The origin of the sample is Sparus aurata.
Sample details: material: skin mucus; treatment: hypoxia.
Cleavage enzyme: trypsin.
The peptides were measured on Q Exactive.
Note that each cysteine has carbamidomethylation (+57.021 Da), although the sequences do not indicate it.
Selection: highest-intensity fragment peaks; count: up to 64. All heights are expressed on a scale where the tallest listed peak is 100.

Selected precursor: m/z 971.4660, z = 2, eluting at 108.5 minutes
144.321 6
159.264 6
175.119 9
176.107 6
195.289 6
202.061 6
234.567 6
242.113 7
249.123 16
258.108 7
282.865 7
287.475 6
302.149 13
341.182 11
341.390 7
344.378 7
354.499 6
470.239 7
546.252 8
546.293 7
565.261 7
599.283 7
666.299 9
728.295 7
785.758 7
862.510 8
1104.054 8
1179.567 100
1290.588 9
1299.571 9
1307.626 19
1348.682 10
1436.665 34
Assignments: 175.12: y1; 565.26: y4; 666.30: y5; 1179.57: y10; 1307.63: y11; 1436.67: y12; 249.12: b2; 1290.59: y11-NH3; 302.15: b3-H2O; 258.11: internal EQ
Suggested sequence: FTASVEQPMTALTVCMR - 90%
Mods: only the fixed ones
Molecular formula: C82H136N22O26S3
Intensity explained: 57%
Bond coverage: 7 of 16
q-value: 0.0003